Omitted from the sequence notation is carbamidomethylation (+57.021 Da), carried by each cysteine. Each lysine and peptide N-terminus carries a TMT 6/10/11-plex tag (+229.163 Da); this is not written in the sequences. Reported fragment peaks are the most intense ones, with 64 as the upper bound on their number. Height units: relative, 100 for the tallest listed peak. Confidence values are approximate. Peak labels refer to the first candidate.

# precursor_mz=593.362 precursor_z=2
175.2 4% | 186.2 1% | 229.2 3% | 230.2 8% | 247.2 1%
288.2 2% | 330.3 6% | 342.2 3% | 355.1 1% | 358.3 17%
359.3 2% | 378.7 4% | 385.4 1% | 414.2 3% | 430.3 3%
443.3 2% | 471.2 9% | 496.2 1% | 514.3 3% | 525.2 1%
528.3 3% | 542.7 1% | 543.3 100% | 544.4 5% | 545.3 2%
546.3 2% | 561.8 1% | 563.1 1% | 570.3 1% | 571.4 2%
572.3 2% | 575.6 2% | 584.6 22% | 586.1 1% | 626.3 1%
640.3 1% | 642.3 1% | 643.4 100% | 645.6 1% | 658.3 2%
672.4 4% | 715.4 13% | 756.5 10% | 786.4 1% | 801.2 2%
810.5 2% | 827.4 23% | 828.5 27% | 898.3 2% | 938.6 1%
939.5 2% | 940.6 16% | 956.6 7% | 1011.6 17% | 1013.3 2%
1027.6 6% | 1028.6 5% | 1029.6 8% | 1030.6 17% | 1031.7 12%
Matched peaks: y5 = 543.3 | b4 = 643.4 | y8 = 828.5 | b6 = 827.4 | prec-H2O^2 = 584.6 | b1 = 358.3 | b8 = 1011.6 | b7 = 940.6 | y7 = 715.4 | b5 = 756.5 | b2 = 471.2 | a1 = 330.3 | y5 isotope = 544.4 | y1 = 175.2 | b3 = 528.3 | y2-NH3 = 229.2 | y3-NH3 = 342.2 | y4 = 430.3 | y3 = 359.3 | y6 = 658.3
Possible identities:
1. QLGDLALAR (prob. 0.99)
PTMs: only the fixed ones | Matched intensity: 76% | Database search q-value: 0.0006 | Protein: Coatomer subunit beta (PAPYR_10406, A0ABQ8U621)

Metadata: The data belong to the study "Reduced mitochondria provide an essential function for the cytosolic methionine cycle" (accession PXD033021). Sample source (organism): Paratrimastix pyriformis. Sample details: material: cells; tmt channels: differential centrifugation subcellular fractions (LOPIT). Cleaved with trypsin. The fragmentation method was CID, and the measurements were made on Orbitrap Fusion. Expect fragment mass errors of up to 0.5 m/z.